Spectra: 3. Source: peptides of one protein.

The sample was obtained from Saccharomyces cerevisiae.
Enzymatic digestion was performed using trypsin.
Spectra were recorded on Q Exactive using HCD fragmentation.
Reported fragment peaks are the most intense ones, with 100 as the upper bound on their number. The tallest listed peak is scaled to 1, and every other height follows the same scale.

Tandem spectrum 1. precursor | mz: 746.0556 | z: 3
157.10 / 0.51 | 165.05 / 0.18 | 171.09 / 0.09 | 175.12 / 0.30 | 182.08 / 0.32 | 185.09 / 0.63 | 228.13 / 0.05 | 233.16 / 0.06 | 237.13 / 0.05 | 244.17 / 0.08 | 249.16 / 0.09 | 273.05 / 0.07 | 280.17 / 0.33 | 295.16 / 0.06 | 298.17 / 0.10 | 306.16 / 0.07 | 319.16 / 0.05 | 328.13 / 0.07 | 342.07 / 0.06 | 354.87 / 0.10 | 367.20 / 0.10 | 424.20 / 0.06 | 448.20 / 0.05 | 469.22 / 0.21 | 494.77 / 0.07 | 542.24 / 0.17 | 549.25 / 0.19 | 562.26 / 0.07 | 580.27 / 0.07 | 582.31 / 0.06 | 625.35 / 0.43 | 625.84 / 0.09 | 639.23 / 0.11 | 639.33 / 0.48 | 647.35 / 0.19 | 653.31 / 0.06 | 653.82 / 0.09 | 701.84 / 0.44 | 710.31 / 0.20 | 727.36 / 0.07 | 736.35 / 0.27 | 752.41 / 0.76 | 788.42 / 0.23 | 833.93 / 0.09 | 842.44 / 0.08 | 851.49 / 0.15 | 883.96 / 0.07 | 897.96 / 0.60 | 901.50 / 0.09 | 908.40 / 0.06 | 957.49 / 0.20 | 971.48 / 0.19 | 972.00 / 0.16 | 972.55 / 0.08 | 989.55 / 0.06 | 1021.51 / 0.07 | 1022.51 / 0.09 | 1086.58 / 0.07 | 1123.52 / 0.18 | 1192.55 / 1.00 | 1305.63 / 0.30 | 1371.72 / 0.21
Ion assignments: b(16)++ 897.96, y(1) 182.08, b(6) 788.42, b(12) 1371.72, b(17)++ 971.48, b(7) 901.50, b(15)++ 833.93, b(8) 972.55, b(9) 1086.58, y(9) 1021.51, y(2) 295.16
Proposed sequence: LREEIFIANEGVHTGQFIY (probable, 90%)

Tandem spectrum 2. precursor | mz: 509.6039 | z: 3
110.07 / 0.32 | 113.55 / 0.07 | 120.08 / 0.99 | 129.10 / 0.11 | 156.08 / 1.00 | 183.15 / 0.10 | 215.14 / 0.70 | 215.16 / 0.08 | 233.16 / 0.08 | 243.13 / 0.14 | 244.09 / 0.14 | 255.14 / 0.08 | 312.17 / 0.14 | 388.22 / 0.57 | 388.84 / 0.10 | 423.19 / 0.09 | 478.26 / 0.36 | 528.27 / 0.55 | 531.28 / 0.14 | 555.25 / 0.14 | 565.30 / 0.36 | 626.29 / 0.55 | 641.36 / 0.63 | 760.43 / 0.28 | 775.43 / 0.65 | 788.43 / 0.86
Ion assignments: y(1) 156.08, imm. F 120.08, b(6) 788.43, int. EI-CO 215.14, b(5) 641.36, b(4) 528.27, y(6) 626.29, b(8)-NH3++ 478.26, imm. H 110.07, a(6) 760.43, int. EI 243.13, int. NE 244.09, y(5) 555.25, y(3) 312.17, y(4)-H2O 423.19, y(2) 255.14
Proposed sequence: LREEIFIANEGVH (confident, 99%)

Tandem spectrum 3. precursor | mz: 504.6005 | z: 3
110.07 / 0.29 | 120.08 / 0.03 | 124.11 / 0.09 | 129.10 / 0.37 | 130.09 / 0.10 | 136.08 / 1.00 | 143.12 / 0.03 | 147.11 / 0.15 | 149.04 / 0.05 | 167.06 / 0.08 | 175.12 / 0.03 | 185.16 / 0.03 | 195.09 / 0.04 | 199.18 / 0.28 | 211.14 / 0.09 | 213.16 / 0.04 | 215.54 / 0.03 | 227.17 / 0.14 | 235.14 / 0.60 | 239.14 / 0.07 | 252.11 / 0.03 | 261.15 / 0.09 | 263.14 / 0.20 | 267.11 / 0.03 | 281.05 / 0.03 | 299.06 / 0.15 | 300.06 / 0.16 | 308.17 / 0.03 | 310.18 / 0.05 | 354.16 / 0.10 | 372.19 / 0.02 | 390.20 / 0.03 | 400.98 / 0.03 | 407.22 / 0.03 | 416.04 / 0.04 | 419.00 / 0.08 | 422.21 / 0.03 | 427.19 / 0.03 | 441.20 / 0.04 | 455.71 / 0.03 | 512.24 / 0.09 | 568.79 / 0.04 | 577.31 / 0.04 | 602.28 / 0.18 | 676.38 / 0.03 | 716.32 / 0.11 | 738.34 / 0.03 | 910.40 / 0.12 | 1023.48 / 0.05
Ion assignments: imm. Y 136.08, a(2) 235.14, y(1)-H2O 129.10, imm. H 110.07, int. II-CO 199.18, b(2) 263.14, y(5) 602.28, y(1) 147.11, int. II 227.17, y(8) 910.40, y(6) 716.32, y(1)-NH3 130.09, y(2) 261.15, y(9)++ 512.24, y(9) 1023.48, y(10)++ 568.79, int. VI 213.16, int. GH 195.09, int. IGHN 422.21, int. IGH 308.17, int. HN 252.11, y(8)++ 455.71, y(3) 390.20, int. VI-CO 185.16, y(7)++ 427.19, y(3)-H2O 372.19
Proposed sequence: YVIIIGHNPDENK (confident, 99%)

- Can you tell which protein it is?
  Large ribosomal subunit protein uL2B (RPL2B, P0CX46).

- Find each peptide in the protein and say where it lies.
  LREEIFIANEGVH (71-83), LREEIFIANEGVHTGQFIY (71-89), YVIIIGHNPDENK (133-145).

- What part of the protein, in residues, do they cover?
  The peptides include 32 of the 254 residues of the protein (13%).